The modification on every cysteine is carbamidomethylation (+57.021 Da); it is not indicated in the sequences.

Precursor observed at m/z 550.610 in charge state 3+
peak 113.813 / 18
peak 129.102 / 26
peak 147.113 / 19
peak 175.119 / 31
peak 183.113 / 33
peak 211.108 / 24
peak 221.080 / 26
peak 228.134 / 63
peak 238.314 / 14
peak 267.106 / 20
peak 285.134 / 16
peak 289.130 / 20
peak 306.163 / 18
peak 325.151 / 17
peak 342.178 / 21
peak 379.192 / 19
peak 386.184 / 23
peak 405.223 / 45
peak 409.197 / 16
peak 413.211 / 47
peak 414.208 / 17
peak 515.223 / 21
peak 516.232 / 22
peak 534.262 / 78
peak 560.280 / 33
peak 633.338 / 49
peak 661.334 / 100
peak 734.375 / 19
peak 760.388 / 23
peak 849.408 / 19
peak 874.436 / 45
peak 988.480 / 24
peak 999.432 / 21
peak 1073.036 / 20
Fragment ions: 175.119 -> y1 | 306.163 -> y2 | 405.223 -> y3 | 534.262 -> y4 | 633.338 -> y5 | 734.375 -> y6 | 849.408 -> y7 | 129.102 -> b2²⁺ | 289.130 -> y2-NH3
Putative IDs:
* KKAEQTDDTVEVMR: near certain
Mods: none; Theoretical neutral mass: 1648.8090 Da; Share of listed intensity explained: 30%; Bonds covered: 8 of 13; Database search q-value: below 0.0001; Protein match: DhaL domain-containing protein (SPD_0403, A0A0H2ZQS9); Protein's organism: Streptococcus pneumoniae
Another precursor seems to contribute: LNNVTFHEK (2+), giving 147.113 -> y1 | 228.134 -> b2 | 342.178 -> b3 | 413.211 -> y3 | 560.280 -> y4 | 874.436 -> y7 | 988.480 -> y8

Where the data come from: The study's record names Streptococcus pneumoniae TIGR4 and Streptococcus pneumoniae D39. Recorded for this sample: strain: D39; genotype: wild type; material: cell lysate; extract: size-exclusion fractions 4-5, >10 kDa, SDS-PAGE band. The digesting enzyme was trypsin. Acquisition instrument: Q Exactive HF.